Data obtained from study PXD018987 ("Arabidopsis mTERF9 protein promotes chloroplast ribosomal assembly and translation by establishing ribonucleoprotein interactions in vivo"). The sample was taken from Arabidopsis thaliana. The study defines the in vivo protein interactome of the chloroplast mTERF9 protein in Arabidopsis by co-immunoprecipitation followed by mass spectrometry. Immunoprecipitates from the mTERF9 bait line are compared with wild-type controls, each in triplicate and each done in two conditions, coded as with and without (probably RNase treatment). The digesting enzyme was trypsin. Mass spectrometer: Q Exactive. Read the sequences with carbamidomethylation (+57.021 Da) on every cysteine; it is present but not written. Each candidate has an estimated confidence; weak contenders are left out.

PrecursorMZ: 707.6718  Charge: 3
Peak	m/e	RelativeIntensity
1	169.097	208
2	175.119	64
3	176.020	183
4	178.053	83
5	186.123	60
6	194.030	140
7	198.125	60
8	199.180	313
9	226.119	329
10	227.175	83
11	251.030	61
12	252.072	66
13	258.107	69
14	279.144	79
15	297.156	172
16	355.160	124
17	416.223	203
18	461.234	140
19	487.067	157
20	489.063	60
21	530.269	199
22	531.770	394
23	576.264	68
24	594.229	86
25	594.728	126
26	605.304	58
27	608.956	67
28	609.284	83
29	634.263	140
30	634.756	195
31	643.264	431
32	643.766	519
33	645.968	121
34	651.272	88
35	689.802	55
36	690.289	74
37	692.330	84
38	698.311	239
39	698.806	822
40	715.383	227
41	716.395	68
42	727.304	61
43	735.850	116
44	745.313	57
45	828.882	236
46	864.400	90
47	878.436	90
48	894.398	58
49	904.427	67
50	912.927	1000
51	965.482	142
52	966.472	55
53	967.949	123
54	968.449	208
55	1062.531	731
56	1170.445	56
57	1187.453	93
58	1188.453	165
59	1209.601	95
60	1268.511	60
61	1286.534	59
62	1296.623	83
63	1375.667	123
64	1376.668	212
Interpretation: APQPAGESSSFPSYGKNPGSR - 99%
Mods: none
Molecular formula: C91H137N27O32
Intensity explained: 50%
Bonds covered: 15 of 20
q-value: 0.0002
Protein: Protein PLASTID TRANSCRIPTIONALLY ACTIVE 12, chloroplastic (PTAC12, F4IHY7)
Position in protein: 127-147
Taxon: Arabidopsis thaliana
Observed mass: 2119.994 Da
Order taken from the database: A1-P2, G6-E7, G15-K16, P18-S20
Interpreted peaks: b2+ (169.097) | y1+ (175.119) | GK internal (186.123) | PQ-CO internal (198.125) | PQ internal (226.119) | AGE internal (258.107) | b3-H2O+ (279.144) | b3+ (297.156) | PAGE internal (355.160) | y4+ (416.223) | y5+ (530.269) | y10++ (531.770) | y11++ (605.304) | y18+++ (608.956) | y13++ (692.330) | y7+ (715.383) | y14++ (735.850) | y16++ (828.882) | y17++ (864.400) | y8+ (878.436) | b10-H2O+ (894.398) | y18++ (912.927) | y9+ (965.482) | y19-H2O++ (967.949) | y19-NH3++ (968.449) | y10+ (1062.531) | y11+ (1209.601) | y12+ (1296.623)